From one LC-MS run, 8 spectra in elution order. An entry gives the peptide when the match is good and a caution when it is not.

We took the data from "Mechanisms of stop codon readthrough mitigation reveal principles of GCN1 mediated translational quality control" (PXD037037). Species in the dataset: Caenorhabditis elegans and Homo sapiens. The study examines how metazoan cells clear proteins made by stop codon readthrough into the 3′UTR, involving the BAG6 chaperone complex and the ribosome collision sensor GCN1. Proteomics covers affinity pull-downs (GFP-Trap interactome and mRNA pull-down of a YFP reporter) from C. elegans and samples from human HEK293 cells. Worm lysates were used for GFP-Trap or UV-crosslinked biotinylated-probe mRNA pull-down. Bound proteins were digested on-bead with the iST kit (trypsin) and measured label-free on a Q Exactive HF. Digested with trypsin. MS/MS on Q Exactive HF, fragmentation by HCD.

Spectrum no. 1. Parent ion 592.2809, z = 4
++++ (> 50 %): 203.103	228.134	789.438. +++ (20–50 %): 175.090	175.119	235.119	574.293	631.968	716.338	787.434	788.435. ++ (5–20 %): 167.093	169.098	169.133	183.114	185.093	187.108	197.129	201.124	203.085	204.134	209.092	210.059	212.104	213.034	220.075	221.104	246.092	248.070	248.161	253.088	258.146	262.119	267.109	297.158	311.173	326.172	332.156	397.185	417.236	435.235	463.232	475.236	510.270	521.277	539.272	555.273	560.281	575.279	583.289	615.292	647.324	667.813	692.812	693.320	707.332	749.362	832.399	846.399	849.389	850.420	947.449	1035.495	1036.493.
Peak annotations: y2 +PS 203.103, y4 +GH 397.185, y5 +I 510.270, y6 +H 647.324, y13^2 667.813, y14^2 +P 716.338, y16^2 +EH 849.389, y18^2 +PV 947.449, y18^3 631.968, b3 +GVA 228.134, y2-18 185.093, y14-18^2 707.332, internal NPV 311.173, internal PVE 326.172, internal PVEH 463.232, internal PVEHP 560.281
Shortlist:
* GVAMNPVEHPHGGGNHQHIGHPS (probable)
Theoretical neutral mass: 2365.0883 Da

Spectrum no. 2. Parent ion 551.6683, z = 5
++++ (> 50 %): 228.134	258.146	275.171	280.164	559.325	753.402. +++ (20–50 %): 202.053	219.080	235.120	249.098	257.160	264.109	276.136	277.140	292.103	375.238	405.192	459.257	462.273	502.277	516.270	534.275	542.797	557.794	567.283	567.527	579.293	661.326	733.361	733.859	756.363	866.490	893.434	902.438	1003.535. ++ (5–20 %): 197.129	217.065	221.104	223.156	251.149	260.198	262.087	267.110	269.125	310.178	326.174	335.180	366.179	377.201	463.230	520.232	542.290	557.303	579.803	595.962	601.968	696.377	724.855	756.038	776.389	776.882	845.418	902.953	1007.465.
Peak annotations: no ion series assigned
Shortlist: no reliable match

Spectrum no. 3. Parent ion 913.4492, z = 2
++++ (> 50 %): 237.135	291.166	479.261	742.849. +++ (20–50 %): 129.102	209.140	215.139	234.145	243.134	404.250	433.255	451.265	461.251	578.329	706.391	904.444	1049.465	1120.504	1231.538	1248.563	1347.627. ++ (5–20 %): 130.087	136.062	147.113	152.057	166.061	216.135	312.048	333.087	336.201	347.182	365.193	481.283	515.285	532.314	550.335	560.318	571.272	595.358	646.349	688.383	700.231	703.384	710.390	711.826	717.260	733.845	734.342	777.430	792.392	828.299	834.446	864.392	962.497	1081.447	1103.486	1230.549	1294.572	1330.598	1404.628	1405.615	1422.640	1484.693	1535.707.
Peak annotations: y1 +K 147.113, y2 +S 234.145, y3 +G 291.166, y4 +I 404.250, y5 +Q 532.314, y8 +C[Carbamidomethyl]GN[Deamidated] 864.392, y10 +GQ 1049.465, y11 +A 1120.504, y12 +Q 1248.563, y13 +V 1347.627, y14 +H 1484.693, y14^2 742.849, b2 +EI 243.134, b4 +VH 479.261, b5 +V 578.329, b6 +Q 706.391, b7 +A 777.430, b8 +G 834.446, b9 +Q 962.497, b12 +C[Carbamidomethyl]GN[Deamidated] 1294.572, b13 +Q 1422.640, b13^2 711.826, y1-18 129.102, y1-17 130.087, y2-18 216.135, y5-17 515.285, y11-17 1103.486, y12-18 1230.549, y12-17 1231.538, y13-17 1330.598, y14-18^2 733.845, y14-17^2 734.342, b4-18 461.251, b5-18 560.318, b6-18 688.383, b13-18 1404.628, b13-17 1405.615, a2 215.139, a4 451.265, a5 550.335, precursor-18^2 904.444, internal VH-28 209.140, internal VH 237.135, internal C[Carbamidomethyl]GN[Deamidated] 333.087, internal VHV 336.201, internal HVQ 365.193
Shortlist:
* EIVHVQAGQC[Carbamidomethyl]GN[Deamidated]QIGSK (probable)
Theoretical neutral mass: 1824.8788 Da

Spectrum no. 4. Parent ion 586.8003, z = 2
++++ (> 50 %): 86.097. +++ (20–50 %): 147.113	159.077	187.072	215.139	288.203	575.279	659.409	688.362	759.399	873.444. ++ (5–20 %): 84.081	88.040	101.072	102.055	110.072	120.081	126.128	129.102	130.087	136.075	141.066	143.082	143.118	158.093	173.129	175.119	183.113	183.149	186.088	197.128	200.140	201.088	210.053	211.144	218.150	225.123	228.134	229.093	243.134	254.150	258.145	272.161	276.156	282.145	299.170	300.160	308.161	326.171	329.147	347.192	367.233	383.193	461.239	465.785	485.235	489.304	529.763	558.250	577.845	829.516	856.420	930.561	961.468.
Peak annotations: y1 +K 147.113, y2 +E 276.156, y3 +A 347.192, y4 +N 461.239, y5 +N 575.279, y6 +I 688.362, y7 +A 759.399, y8 +N 873.444, b2 +DA 187.072, b5 +LNA 485.235, y1-18 129.102, y1-17 130.087, y2-18 258.145, y5-17 558.250, y8-17 856.420, b3-18 282.145, a1 88.040, a2 159.077, a3 272.161, internal NA-28 158.093, internal NA 186.088, internal LN-28 200.140, internal AE 201.088, internal LN 228.134, internal NN 229.093, internal ALN 299.170, imm(K-17) 84.081, imm(L/I) 86.097, imm(E) 102.055
Shortlist:
* DALNAINNAEK (confident)
Theoretical neutral mass: 1171.5833 Da

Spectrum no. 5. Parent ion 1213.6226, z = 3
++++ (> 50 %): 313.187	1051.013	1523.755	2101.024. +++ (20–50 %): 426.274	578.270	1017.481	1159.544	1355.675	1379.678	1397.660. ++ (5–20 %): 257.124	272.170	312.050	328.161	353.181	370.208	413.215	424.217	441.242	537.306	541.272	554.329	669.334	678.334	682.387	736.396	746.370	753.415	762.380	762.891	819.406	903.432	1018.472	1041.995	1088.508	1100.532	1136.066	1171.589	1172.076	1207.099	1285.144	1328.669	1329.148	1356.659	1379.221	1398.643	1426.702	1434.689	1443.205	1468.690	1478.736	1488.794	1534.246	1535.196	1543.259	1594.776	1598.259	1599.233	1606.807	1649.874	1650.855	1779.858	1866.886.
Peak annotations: y3 +HEK 413.215, y4 +Q 541.272, y5 +Q 669.334, y7 +SF 903.432, y9 +GG 1017.481, y10 +A 1088.508, y11 +A 1159.544, y13 +PV 1355.675, y13^2 678.334, y14 +A 1426.702, y15 +P 1523.755, y15^2 762.380, y16 +A 1594.776, y19 +GGA 1779.858, y20 +S 1866.886, y22 +PH 2101.024, y22^2 1051.013, y23^2 +V 1100.532, y24^2 +A 1136.066, y25^2 +A 1171.589, y26^2 +A 1207.099, y28^2 +GV 1285.144, y29^2 +S 1328.669, y31^2 +QT 1443.205, y32^2 +A 1478.736, y34^2 +QQ 1606.807, b3 +LAQ 313.187, b4 +I 426.274, b5 +Q 554.329, b6 +Q 682.387, b7 +A 753.415, y22-18^2 1041.995, y31-17^2 1434.689, y33-17^2 1534.246, y34-17^2 1598.259, b5-17 537.306, b7-17 736.396, internal QQ 257.124, internal QQA 328.161, internal QIQ 370.208, internal AQIQ 441.242
Shortlist:
* LAQIQQAQTSGVAAAVPHSGGAAPAPVAAGGSFQQHEK picked at isotope +1 (confident)
Theoretical neutral mass: 3636.8397 Da

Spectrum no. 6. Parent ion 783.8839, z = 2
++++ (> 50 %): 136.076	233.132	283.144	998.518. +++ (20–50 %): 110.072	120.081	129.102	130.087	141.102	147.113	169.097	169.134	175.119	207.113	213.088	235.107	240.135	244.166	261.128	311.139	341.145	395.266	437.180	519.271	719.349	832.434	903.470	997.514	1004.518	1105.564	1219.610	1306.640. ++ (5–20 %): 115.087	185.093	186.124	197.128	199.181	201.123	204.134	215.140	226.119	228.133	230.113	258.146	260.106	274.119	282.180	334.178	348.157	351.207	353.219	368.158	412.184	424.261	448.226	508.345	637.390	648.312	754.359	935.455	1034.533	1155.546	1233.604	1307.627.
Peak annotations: y1 +R 175.119, y4 +AWS 519.271, y5 +E 648.312, y6 +A 719.349, y7 +I 832.434, y8 +A 903.470, y9 +T 1004.518, y10 +T 1105.564, y11 +N 1219.610, y12 +S 1306.640, b2 +M[Oxidation]L 261.128, b3 +S 348.157, b2-64 197.128, a2 233.132
Shortlist:
* M[Oxidation]LSNTTAIAEAWSR (confident)
Theoretical neutral mass: 1565.7508 Da

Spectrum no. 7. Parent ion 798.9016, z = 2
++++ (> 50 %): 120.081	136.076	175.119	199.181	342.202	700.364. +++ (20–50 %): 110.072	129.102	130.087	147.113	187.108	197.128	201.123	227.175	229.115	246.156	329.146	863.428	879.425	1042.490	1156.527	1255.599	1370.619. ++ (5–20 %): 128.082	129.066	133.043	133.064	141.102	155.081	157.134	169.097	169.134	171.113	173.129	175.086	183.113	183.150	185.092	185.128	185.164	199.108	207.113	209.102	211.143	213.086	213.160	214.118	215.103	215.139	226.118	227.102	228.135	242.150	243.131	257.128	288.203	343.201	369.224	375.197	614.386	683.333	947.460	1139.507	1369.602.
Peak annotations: no ion series assigned
Shortlist: none found

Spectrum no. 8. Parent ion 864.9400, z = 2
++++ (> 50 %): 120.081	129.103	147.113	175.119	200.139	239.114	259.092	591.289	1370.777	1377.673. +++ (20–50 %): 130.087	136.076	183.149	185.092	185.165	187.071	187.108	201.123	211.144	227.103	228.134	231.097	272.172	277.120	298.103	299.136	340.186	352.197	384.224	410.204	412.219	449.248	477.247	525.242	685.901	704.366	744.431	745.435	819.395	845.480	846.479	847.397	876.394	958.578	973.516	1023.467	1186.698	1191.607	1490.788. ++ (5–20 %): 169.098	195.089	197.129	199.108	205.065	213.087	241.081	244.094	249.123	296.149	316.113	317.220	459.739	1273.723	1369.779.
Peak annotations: y1 +R 175.119, y8 973.516, y10 +FA 1191.607, y12 +AD 1377.673, y13 +I 1490.788, b2 +TH 239.114, b3 +I 352.197, imm(F) 120.081
Shortlist:
* THIADFAPEVAW[Oxidation]VTR (unlikely)
* THIADFAP[Oxidation]EVAWVTR (unlikely)